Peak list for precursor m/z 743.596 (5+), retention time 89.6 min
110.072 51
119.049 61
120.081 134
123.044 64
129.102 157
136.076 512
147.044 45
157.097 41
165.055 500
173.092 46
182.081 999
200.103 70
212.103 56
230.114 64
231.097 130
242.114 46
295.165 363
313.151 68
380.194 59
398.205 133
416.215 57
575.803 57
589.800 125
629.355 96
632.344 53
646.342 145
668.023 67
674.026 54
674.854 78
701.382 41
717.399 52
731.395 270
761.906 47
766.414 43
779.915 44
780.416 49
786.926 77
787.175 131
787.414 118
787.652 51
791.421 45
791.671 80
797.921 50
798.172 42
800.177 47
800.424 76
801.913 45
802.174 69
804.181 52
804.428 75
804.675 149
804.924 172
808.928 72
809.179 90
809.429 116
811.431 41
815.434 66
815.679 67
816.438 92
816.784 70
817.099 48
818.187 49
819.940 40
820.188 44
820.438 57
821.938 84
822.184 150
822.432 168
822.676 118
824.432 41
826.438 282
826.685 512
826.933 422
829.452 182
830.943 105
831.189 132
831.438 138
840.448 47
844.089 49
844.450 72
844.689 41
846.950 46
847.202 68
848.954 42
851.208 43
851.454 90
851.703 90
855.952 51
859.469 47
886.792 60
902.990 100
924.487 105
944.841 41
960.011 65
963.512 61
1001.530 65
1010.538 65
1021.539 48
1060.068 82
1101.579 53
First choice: VGGTTPGKGGQTHLGLPVFNTVKEAKEQTGATASVIY, 0.90
Monoisotopic mass: 3712.9424 Da; Matched intensity: 37%; Bonds covered: 16 of 36; Taxon: Homo sapiens
Peaks accounted for:
182.081,y1
136.076,Y immonium
295.165,y2
731.395,b16++
829.452,b18++
129.102,a2
646.342,b14++
120.081,F immonium
398.205,b5-H2O
589.800,b13++
902.990,b19++
816.438,b25+++
1060.068,b22++
674.854,b15++
960.011,b20++
1001.530,b21-H2O++
1010.538,b21++
230.114,int TGA
416.215,b5
212.103,int TGA-H2O
674.026,b21+++
110.072,H immonium
780.416,b17++ M+1
779.915,b17++
157.097,b2
944.841,b28+++

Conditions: Origin (species): Homo sapiens. Proteolysis: chymotrypsin. For these measurements the instrument was Q Exactive Plus and fragmentation was done by HCD.